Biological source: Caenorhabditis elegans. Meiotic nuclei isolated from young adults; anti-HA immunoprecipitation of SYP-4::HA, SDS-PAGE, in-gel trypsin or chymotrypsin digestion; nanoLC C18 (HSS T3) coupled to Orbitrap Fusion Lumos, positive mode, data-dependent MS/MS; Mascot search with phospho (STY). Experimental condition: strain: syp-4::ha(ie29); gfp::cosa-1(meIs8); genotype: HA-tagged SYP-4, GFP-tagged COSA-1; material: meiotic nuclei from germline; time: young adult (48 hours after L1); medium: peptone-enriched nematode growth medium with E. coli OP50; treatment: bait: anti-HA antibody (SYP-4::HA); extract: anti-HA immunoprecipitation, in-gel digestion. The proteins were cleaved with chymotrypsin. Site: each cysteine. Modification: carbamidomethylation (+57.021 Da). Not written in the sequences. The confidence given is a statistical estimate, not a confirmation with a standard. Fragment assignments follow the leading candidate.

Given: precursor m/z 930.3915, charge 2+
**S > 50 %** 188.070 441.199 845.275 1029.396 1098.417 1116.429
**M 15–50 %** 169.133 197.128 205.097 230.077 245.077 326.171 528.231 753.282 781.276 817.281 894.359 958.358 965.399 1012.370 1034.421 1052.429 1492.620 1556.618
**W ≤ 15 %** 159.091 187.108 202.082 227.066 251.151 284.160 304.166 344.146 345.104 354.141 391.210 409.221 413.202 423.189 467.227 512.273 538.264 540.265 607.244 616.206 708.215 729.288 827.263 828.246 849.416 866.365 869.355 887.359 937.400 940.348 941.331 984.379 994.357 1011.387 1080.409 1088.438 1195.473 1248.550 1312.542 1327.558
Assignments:
m/z 159.091: Imm-W
m/z 169.133: internal-PV-CO
m/z 197.128: internal-PV
m/z 202.082: a2
m/z 205.097: y1
m/z 227.066: internal-ED-H2O
m/z 230.077: b2
m/z 245.077: internal-ED
m/z 251.151: internal-HI
m/z 284.160: internal-SPV
m/z 304.166: y2
m/z 326.171: internal-PVE
m/z 344.146: internal-VED
m/z 345.104: b3
m/z 354.141: internal-SEH
m/z 409.221: internal-HIAS
m/z 413.202: internal-SPVE
m/z 441.199: internal-PVED
m/z 467.227: internal-SEHI
m/z 540.265: internal-PVEDV
m/z 607.244: b11^2
m/z 708.215: b6
m/z 781.276: b7-CH4SO
m/z 817.281: a7
m/z 827.263: b7-H2O
m/z 828.246: b7-NH3
m/z 845.275: b7
m/z 894.359: b8-CH4SO
m/z 940.348: b8-H2O
m/z 941.331: b8-NH3
m/z 958.358: b8
m/z 965.399: b9-CH4SO
m/z 1011.387: b9-H2O
m/z 1012.370: b9-NH3
m/z 1029.396: b9
m/z 1052.429: b10-CH4SO
m/z 1088.438: a10
m/z 1098.417: b10-H2O
m/z 1116.429: b10
m/z 1195.473: b11-H2O
m/z 1248.550: b12-CH4SO
m/z 1312.542: b12
m/z 1492.620: b14-CH4SO
m/z 1556.618: b14
Peptide: NDDM[Oxidation]SEHIASPVEDVW (99%)
PTMs: oxidation on M4 | Molecular formula: C78H114N20O31S | Error: +0.3 ppm | Explained intensity: 80% | Backbone bonds with an ion: 11 of 15 | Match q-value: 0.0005 | Species: Caenorhabditis elegans | Neutral mass: 1858.768 Da | Order not fixed by the main ion series: N1-D2, M4-E6, E13-D14